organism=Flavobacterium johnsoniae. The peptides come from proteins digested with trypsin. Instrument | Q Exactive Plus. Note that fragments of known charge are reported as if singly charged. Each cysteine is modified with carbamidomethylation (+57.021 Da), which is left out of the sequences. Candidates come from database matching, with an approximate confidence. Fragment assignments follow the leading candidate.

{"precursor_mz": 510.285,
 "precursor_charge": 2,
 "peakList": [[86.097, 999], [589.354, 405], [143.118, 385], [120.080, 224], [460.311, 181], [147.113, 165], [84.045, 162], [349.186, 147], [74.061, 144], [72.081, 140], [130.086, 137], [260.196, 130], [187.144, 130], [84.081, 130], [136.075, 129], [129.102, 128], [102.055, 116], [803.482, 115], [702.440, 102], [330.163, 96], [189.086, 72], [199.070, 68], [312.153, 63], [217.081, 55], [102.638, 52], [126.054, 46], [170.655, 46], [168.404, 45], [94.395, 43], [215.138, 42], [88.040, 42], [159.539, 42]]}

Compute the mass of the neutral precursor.
1018.555 Da, from (m/z − 1.00728) × 2.

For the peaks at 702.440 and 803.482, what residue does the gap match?
With a residue mass of 101.048, threonine (T) matches the gap of 101.042.

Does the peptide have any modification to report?
No, nothing to report.

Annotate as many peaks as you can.
m/z 74.061: imm T
m/z 84.045: imm E-H2O
m/z 84.081: imm K-NH3
m/z 86.097: imm L/I
m/z 102.055: a1
m/z 129.102: y1-H2O
m/z 130.086: y1-NH3
m/z 147.113: y1
m/z 187.144: internal TI-CO
m/z 189.086: a2
m/z 199.070: b2-H2O
m/z 215.138: internal TI
m/z 217.081: b2
m/z 260.196: y2
m/z 312.153: internal IES-H2O
m/z 330.163: internal IES
m/z 460.311: y4
m/z 589.354: y5
m/z 702.440: y6
m/z 803.482: y7

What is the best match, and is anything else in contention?
ESTIESLIK, 0.99

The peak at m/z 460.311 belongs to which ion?
Peak at m/z 460.311, assigned y4: the last 4 residues (SLIK), charge 1+.

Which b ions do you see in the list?
b2.